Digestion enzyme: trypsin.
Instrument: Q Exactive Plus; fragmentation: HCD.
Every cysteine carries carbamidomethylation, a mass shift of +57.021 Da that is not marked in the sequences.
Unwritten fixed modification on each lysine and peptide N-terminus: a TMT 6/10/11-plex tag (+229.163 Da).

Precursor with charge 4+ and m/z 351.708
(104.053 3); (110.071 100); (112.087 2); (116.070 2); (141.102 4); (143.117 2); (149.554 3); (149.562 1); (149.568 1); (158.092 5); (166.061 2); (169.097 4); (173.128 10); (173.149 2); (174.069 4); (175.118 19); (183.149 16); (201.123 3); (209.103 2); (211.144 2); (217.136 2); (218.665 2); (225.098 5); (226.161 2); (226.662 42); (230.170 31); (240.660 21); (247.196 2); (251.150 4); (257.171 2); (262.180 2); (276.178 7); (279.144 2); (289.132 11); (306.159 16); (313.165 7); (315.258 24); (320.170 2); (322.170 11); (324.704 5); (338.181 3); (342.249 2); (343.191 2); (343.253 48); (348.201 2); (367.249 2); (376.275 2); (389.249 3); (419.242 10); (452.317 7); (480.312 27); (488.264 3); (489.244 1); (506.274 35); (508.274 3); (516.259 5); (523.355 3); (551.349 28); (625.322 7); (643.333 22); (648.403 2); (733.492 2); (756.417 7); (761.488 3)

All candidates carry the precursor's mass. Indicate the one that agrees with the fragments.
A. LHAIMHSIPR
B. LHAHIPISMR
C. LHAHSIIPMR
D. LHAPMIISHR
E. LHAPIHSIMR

Answer: E
b and y ion matches: 6 for A, 8 for B, 7 for C, 9 for D and 15 for E.

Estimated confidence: 99%
Annotated peaks:
- 110.071: immonium H
- 343.253: b(1)
- 506.274: y(4)
- 230.170: intact tag
- 551.349: b(3)
- 480.312: b(2)
- 315.258: a(1)
- 643.333: y(5)
- 240.660: b(2)(2+)
- 175.118: y(1)
- 306.159: y(2)
- 183.149: int. PI-CO
- 289.132: y(2)-NH3
- 322.170: y(5)(2+)
- 419.242: y(3)
- 173.128: int. SI-CO
- 313.165: y(5)-H2O(2+)
- 276.178: b(3)(2+)
- 625.322: y(5)-H2O
- 452.317: a(2)
- 756.417: y(6)
- 324.704: b(4)(2+)
- 158.092: y(1)-NH3
- 225.098: int. HS
- 251.150: int. IH
- 141.102: int. AP-CO
- 169.097: int. AP
- 201.123: int. SI
- 523.355: a(3)
- 338.181: int. IHS
- 488.264: y(4)-H2O
- 761.488: b(5)
- 104.053: immonium M
- 209.103: int. HA
- 733.492: a(5)
- 648.403: b(4)
- 112.087: immonium R-NH3
- 348.201: int. PIH
- 211.144: int. PI
- 320.170: int. IHS-H2O
- 489.244: y(4)-NH3